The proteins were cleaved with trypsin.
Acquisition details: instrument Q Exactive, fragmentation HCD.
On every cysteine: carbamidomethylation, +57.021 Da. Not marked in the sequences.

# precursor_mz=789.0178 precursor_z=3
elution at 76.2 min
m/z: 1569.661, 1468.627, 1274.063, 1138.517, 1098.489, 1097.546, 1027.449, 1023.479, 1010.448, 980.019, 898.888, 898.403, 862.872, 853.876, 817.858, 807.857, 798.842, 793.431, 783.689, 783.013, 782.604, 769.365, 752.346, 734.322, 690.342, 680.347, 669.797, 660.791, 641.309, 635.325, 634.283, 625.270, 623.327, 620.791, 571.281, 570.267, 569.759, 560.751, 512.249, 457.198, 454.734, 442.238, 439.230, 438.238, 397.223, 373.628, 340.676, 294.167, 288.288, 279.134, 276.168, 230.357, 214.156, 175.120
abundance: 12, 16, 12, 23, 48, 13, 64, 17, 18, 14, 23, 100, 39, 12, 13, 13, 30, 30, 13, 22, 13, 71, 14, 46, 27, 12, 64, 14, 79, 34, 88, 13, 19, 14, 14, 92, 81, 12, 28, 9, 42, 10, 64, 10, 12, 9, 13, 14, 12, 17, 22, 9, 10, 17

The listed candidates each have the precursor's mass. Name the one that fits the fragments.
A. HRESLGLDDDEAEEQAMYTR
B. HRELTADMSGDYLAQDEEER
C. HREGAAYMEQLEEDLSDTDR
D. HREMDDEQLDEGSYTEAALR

Choice A (HRESLGLDDDEAEEQAMYTR).

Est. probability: 99%
Peak assignments: y1 (175.120), y2 (276.168), b2 (294.167), b6²⁺ (340.676), b7²⁺ (397.223), y3 (439.230), b8²⁺ (454.734), b9²⁺ (512.249), b10-H2O²⁺ (560.751), b10²⁺ (569.759), y4 (570.267), b5 (623.327), b11-H2O²⁺ (625.270), b11²⁺ (634.283), y5 (641.309), b12-H2O²⁺ (660.791), b12²⁺ (669.797), b6 (680.347), b13²⁺ (734.322), y6-NH3 (752.346), y6 (769.365), precursor-H2O³⁺ (783.013), b7 (793.431), b14²⁺ (798.842), b15-H2O²⁺ (853.876), b15²⁺ (862.872), y7 (898.403), b9 (1023.479), y8 (1027.449), y9 (1098.489), b10 (1138.517)